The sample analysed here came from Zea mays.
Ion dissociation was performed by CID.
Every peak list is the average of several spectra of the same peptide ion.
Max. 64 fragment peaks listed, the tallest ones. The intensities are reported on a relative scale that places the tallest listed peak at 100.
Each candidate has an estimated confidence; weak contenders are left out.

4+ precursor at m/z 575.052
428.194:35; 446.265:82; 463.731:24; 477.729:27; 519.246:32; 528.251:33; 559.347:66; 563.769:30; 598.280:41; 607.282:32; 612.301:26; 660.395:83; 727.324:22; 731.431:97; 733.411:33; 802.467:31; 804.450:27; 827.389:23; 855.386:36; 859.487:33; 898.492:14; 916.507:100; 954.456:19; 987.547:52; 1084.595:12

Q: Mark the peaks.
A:
428.194 → b_8²⁺
446.265 → y_4
477.729 → b_9²⁺
519.246 → b_10-H2O²⁺
528.251 → b_10²⁺
559.347 → y_5
563.769 → b_11²⁺
598.280 → b_12-H2O²⁺
607.282 → b_12²⁺
612.301 → b_5
660.395 → y_6
727.324 → b_6
731.431 → y_7
802.467 → y_8
827.389 → a_8
855.386 → b_8
859.487 → y_9
898.492 → y_10-H2O
916.507 → y_10
954.456 → b_9
987.547 → y_11
1084.595 → y_12

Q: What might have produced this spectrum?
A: RKPDDN[Deamidated]GAVTASPAGGAATLGLTR
Confidence: 0.99

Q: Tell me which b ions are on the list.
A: b5, b6, b8, b9, b10, b11 and b12.